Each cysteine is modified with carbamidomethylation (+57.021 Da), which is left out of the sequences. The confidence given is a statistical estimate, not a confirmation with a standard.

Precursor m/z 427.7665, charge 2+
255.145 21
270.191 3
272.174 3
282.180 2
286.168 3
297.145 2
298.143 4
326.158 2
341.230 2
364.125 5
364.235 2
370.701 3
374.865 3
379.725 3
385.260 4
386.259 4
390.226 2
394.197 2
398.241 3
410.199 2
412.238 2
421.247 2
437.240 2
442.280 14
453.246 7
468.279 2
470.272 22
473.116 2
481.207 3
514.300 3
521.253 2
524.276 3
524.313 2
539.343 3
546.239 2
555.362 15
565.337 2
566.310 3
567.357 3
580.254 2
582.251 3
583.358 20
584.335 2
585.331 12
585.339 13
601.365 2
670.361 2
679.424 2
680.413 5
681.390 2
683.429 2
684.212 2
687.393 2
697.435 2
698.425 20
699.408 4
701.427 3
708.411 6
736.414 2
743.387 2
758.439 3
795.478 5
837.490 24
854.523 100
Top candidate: RLKANPR
Estimated confidence: strong
Mods: none | Intensity explained: 46% | Bonds covered: 4 of 6 | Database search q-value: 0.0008 | Stretches of unproven order: K3-N5
Matched peaks: precursor (854.523) | y2-NH3 (255.145) | b5 (583.358) | y6 (698.425) | y5 (585.339) | b6 (680.413) | b2 (270.191) | y2 (272.174) | y6-NH3 (681.390)

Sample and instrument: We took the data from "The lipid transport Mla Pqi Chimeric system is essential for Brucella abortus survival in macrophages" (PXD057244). Species sampled: Brucella abortus. Cells lysed with DDM buffer and sonicated; avidin blocking; MpcA-StrepTag affinity purification on MagStrep XT beads; FASP tryptic digestion; LC-MS/MS on a timsTOF Pro. Protease used: trypsin. What were the spectra measured on? timsTOF Pro.